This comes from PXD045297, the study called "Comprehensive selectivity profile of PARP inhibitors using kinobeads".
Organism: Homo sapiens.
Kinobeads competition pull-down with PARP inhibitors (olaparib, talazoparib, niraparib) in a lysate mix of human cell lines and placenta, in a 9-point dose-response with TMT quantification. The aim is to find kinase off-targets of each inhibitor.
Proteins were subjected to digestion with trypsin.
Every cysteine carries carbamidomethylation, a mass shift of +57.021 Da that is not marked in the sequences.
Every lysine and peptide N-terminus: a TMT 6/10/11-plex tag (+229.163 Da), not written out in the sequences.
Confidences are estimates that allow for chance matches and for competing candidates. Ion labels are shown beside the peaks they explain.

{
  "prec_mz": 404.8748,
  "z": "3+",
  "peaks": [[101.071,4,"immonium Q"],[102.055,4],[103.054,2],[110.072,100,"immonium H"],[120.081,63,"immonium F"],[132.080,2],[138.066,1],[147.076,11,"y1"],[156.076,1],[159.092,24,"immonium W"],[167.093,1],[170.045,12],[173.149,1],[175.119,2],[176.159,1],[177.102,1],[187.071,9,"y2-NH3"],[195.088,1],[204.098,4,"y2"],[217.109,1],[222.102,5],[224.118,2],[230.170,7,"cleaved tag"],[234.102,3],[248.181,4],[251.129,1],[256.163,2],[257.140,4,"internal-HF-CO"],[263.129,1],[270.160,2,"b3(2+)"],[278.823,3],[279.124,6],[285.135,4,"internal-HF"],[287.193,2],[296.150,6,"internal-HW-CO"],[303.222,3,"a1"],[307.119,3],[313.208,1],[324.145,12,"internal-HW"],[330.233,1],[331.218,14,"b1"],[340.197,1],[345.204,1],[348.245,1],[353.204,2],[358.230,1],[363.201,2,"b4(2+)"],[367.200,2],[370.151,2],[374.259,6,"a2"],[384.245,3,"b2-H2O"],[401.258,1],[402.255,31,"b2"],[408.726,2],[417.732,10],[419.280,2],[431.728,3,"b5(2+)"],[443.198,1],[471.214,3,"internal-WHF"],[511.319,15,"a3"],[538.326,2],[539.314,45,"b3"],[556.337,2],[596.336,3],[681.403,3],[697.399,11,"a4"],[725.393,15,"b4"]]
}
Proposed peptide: TAHWHFGQ
Match probability: 0.99
Modifications: only the fixed ones; Monoisotopic mass: 1211.6039 Da; Intensity explained: 80%; Backbone bonds with an ion: 7 of 7; Protein match: Ribosyldihydronicotinamide dehydrogenase [quinone] (NQO2, P16083); Position in protein: 224-231; Taxon: Homo sapiens; Termini: one end was not made by the enzyme